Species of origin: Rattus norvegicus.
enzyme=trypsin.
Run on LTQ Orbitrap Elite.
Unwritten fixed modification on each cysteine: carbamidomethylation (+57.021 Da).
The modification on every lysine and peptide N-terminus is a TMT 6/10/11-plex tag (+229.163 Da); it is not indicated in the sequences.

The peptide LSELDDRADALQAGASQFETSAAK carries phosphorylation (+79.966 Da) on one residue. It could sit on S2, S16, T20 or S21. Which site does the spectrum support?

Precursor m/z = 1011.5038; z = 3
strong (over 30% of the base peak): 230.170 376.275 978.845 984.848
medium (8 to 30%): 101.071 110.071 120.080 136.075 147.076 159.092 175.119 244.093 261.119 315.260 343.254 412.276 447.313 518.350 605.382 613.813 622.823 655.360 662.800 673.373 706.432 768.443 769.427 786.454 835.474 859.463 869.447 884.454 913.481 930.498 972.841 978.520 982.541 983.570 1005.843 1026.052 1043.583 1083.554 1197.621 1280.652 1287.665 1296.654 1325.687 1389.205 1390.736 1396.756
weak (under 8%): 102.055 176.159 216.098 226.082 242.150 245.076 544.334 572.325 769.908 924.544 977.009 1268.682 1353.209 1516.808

S2 is the modified position, so the peptide reads LS(+79.97)ELDDRADALQAGASQFETSAAK. The ions b9^2+ at 662.800, y19^2+ at 1083.554 and y9 at 1197.621 fit S2 and not S16. Judged by y5 at 706.432, y6 at 835.474 and y19^2+ at 1083.554, the fit is to S2 and not to T20. It is S2, and not S21, that fits y4 at 605.382, y5 at 706.432 and y19^2+ at 1083.554.

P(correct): 0.99
What each peak is: 376.275 y1; 447.313 y2; 518.350 y3; 605.382 y4; 706.432 y5; 835.474 y6; 982.541 y7; 1197.621 y9; 1268.682 y10; 1325.687 y11; 1026.052 y18^2+; 1083.554 y19^2+; 343.254 b1; 662.800 b9^2+; 1296.654 y23-98^2+; 412.276 b2-98; 769.427 b5-98; 884.454 b6-98; 613.813 b9-98^2+; 769.908 b12-98^2+; 869.447 b15-98^2+; 977.009 b17-98^2+; 315.260 a1; 978.845 precursor-98^3+; 216.098 internal-SQ; 242.150 internal-LQ; 101.071 immonium Q; 102.055 immonium E; 120.080 immonium F; 230.170 whole tag